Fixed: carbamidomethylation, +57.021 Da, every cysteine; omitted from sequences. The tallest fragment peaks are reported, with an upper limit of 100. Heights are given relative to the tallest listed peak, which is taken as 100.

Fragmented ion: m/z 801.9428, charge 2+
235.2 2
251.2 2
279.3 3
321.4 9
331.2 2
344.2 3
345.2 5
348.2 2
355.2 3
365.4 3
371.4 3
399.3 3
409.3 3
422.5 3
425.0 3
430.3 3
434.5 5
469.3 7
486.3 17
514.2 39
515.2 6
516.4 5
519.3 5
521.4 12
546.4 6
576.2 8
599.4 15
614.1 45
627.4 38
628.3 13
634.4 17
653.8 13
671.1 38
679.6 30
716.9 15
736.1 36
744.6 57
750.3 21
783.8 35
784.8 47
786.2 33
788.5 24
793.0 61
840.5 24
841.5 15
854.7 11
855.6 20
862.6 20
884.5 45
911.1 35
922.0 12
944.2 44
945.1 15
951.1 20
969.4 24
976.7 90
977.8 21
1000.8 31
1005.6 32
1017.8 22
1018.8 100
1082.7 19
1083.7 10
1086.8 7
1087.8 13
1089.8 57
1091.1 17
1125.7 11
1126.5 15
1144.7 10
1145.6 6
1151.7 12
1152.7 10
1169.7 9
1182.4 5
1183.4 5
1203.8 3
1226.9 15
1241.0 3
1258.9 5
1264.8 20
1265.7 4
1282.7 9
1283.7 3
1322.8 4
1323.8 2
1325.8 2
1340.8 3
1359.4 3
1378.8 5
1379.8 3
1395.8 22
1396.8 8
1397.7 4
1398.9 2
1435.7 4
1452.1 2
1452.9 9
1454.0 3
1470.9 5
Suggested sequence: DFNHINVELSLLGK[Label:2H(4)], high, 99%
Elemental formula: C72H111[2H]4N19O22; Theoretical neutral mass: 1601.8715 Da; Intensity explained: 49%; Backbone bonds with an ion: 13 of 13; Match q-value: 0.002; Neutral mass: 1601.871 Da; Order not fixed by the main ion series: none
Ion assignments: y9 at 976.7 | precursor-H2O++ at 793.0 | y13++ at 744.6 | y10 at 1089.8 | y11++ at 614.1 | b4 at 514.2 | b5 at 627.4 | y12++ at 671.1 | b7 at 840.5 | b8 at 969.4 | b12 at 1395.8 | y9 isotope at 977.8 | b11-H2O at 1264.8 | y8 at 862.6 | b9 at 1082.7 | a4 at 486.3 | y6 at 634.4 | y11 at 1226.9 | a5 at 599.4 | b7 isotope at 841.5 | b5 isotope at 628.3 | y5 at 521.4 | b10-H2O at 1151.7 | b9 isotope at 1083.7 | b10-H2O isotope at 1152.7 | b13 at 1452.9 | b11 at 1282.7 | b10 at 1169.7 | y3 at 321.4 | b12 isotope at 1396.8 | b4 isotope at 515.2 | y4 at 434.5 | b12-NH3 at 1378.8 | y13-NH3 at 1470.9 | y12-H2O at 1322.8 | b13-NH3 at 1435.7 | b11 isotope at 1283.7 | b13 isotope at 1454.0 | b12-NH3 isotope at 1379.8 | y12 at 1340.8 | a2 at 235.2

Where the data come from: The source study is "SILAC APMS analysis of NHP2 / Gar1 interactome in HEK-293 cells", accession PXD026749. Sample source (organism): Homo sapiens. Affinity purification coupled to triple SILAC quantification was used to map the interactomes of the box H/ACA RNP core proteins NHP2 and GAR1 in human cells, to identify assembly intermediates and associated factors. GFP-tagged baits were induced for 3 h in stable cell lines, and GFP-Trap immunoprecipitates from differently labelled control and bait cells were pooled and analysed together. Triple SILAC (K0R0 control, K4R6 GFP-NHP2, K8R10 GFP-GAR1) HEK293 Flp-In T-REx cells; GFP-Trap IP, pooled beads, SDS elution, SDS-PAGE, 10 gel slices, in-gel trypsin digestion; nanoLC-MS/MS on LTQ Orbitrap Elite with CID ion-trap MS/MS. Sample details: strain: HEK293 Flp-In T-REx; material: GFP-Trap immunoprecipitate from whole-cell extract; treatment: doxycycline induction of GFP-tagged bait; time: 3 h induction; extract: SDS-PAGE gel slices, in-gel trypsin digest; mixed silac conditions: parental control cells (light), GFP-NHP2 (medium), GFP-GAR1 (heavy). Digested with trypsin. The data come from LTQ Orbitrap Elite. Expect fragment mass errors of up to 0.5 m/z.